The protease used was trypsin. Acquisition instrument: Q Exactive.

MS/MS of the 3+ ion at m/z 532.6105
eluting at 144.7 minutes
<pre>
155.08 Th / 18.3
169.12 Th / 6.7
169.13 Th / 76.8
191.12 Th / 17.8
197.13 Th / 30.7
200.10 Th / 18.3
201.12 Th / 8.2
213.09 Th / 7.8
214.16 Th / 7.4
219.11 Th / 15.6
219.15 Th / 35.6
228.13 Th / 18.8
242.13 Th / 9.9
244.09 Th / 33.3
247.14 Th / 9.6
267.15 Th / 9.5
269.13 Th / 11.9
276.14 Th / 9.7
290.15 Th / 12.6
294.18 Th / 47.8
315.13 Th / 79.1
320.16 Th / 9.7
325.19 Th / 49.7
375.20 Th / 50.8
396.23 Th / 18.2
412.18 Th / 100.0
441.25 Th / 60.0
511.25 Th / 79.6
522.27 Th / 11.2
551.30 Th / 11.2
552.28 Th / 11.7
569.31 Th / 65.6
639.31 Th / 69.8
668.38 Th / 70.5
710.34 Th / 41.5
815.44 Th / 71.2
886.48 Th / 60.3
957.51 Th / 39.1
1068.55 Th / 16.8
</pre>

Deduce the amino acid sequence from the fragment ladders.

For precursor m/z 532.6105 and charge 3+: neutral mass 1594.810 Da.

For the y series, read from the C-terminus and start from water plus a proton (19.018):
y2 294.18: +275.16 = possibly F + K (order not shown)
y3 441.25: +147.07 = F
y4 569.31: +128.06 = Q
y5 668.38: +99.07 = V
y6 815.44: +147.06 = F
y7 886.48: +71.04 = A
y8 957.51: +71.03 = A
What is left from the last y ion to MH+: 638.31 = residues not identified by this step

In the b series, reading runs from the N-terminus and begins at a proton (1.007):
b? 200.10: +199.09 = possibly A + Q (order not shown)
b? 315.13: +115.03 = D
b? 412.18: +97.05 = P
b? 511.25: +99.07 = V
b? 639.31: +128.06 = Q
b? 710.34: +71.03 = A

Sequence with mass gaps: [gap 199.09]DPVQAAFVQF[gap 275.16].

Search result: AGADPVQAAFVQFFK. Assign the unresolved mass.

AGA weighs 199.096, for the gap of 199.09.
FK weighs 275.163, for the gap of 275.16.
Calculated mass 1594.814 Da; observed 1594.810 Da.

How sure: secure, 99%
Ions assigned: {"internal PV-CO": 169.13, "internal AF-CO": 191.12, "internal PV": 197.13, "b3": 200.10, "internal DP": 213.09, "internal AF": 219.11, "internal FV-CO": 219.15, "internal VQ": 228.13, "internal GAD": 244.09, "internal FV": 247.14, "internal QF": 276.14, "internal AAF": 290.15, "y2": 294.18, "b4": 315.13, "internal PVQ": 325.19, "internal FVQ": 375.20, "internal PVQA": 396.23, "b5": 412.18, "y3": 441.25, "b6": 511.25, "internal FVQF": 522.27, "y4-NH3": 552.28, "y4": 569.31, "b7": 639.31, "y5": 668.38, "b8": 710.34, "y6": 815.44, "y7": 886.48, "y8": 957.51, "y9-NH3": 1068.55}